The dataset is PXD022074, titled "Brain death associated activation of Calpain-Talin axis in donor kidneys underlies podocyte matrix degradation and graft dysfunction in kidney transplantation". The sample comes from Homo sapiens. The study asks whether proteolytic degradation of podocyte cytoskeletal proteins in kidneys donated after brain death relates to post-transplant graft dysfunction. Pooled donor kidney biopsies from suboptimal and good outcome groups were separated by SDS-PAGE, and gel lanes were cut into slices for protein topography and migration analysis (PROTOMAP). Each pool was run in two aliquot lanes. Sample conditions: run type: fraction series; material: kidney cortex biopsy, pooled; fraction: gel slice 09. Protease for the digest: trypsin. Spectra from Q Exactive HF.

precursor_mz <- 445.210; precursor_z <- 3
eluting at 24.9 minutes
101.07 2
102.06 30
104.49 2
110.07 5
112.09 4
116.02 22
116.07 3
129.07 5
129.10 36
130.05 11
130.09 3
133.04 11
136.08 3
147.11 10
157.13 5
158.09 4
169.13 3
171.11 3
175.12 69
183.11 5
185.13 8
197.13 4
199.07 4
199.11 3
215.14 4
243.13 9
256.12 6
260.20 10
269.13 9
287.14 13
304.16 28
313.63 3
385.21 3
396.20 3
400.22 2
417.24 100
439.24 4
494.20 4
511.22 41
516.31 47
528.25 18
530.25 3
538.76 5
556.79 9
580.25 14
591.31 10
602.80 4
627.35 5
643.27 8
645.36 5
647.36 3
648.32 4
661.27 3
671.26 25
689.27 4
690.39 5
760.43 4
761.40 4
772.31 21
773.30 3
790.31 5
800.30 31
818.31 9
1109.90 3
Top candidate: EQRDC[Carbamidomethyl]EVIER (prob. 99%)
PTMs: carbamidomethylation on C5
Chemical formula: C52H88N18O21S
Theoretical neutral mass: 1332.6092 Da
Bond coverage: 7 of 9
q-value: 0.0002
Protein: Dynamin-1-like protein (DNM1L, O00429)
Species: Homo sapiens
Observed mass: 1332.608 Da
Peak assignments:
immonium Q	101.07
a1	102.06
immonium R-17	112.09
immonium C(cam)	133.04
y1-17	158.09
y1	175.12
IE-28 internal	215.14
IE internal	243.13
b4-18^2	256.12
y2-17	287.14
y2	304.16
b3-18	396.20
y3-17	400.22
y3	417.24
b4-18	511.22
y4	516.31
y8-17^2	530.25
y8^2	538.76
b9^2	580.25
y9^2	602.80
y5-18	627.35
y5	645.36
a5	661.27
b5-18	671.26
b5	689.27
a6	790.31
b6-18	800.30
b6	818.31